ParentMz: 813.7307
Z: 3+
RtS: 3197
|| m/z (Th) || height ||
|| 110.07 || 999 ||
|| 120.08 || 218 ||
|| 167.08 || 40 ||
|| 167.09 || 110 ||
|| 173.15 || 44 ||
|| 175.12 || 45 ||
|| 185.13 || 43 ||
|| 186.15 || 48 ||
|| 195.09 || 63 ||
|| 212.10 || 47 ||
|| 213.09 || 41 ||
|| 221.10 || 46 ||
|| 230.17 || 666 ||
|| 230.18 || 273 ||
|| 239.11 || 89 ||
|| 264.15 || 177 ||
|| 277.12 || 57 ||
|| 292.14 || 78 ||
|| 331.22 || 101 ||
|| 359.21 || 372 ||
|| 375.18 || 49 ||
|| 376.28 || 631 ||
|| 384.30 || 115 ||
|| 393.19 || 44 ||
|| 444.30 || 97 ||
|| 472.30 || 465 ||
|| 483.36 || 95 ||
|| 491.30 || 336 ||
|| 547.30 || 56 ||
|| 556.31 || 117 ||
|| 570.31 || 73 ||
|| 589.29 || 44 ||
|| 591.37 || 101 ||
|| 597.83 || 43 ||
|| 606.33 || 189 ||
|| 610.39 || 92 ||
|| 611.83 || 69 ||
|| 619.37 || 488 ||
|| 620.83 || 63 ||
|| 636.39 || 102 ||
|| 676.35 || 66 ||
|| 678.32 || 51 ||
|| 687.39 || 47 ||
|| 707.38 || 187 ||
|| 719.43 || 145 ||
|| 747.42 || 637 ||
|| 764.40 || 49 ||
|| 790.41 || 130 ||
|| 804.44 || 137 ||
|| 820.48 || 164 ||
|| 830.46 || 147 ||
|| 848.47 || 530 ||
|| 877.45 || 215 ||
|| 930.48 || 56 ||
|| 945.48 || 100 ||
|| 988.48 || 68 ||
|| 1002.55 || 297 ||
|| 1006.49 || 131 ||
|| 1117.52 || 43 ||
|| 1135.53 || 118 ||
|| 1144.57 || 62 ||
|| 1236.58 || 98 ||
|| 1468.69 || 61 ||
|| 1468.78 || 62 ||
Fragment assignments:
376.28 → y1 +K(tmt)
491.30 → y2 +D
606.33 → y3 +D
707.38 → y4 +T
359.21 → b1 +(tmt)-E
472.30 → b2 +L
619.37 → b3 +F
747.42 → b4 +Q
848.47 → b5 +T
1002.55 → b7 +PG
570.31 → b8^2 +H
620.83 → b9^2 +T
790.41 → y5-64
877.45 → y6-64
1006.49 → y7-64
1135.53 → y8-64
1236.58 → y9-64
830.46 → b5-18
611.83 → b9-18^2
676.35 → b10-18^2
331.22 → a1
444.30 → a2
591.37 → a3
719.43 → a4
820.48 → a5
167.09 → int GH-28
195.09 → int GH
221.10 → int HT-18
239.11 → int HT
292.14 → int PGH
393.19 → int TPGH
110.07 → immonium H
120.08 → immonium F
230.17 → tag ion
Proposed peptide: (tmt)-ELFQTPGHTEESM(ox)TDDK(tmt)
Certainty: 99%
Other contenders: none found
PTMs: a TMT 6/10/11-plex tag on the N-terminus, oxidation on M13 and a TMT 6/10/11-plex tag on K17; Calculated monoisotopic mass: 2438.1677 Da; Mass error: +1.0 ppm; Intensity explained: 78%; Protein's organism: Homo sapiens; Stretches of unproven order: P6-G7, E10-M13

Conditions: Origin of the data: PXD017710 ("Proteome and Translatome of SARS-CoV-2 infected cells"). Organism: Homo sapiens. Experimental condition: run type: fraction series; material: cells; fraction: 2. Proteins were cut into peptides with trypsin. Instrument: Q Exactive HF (fragmentation by HCD).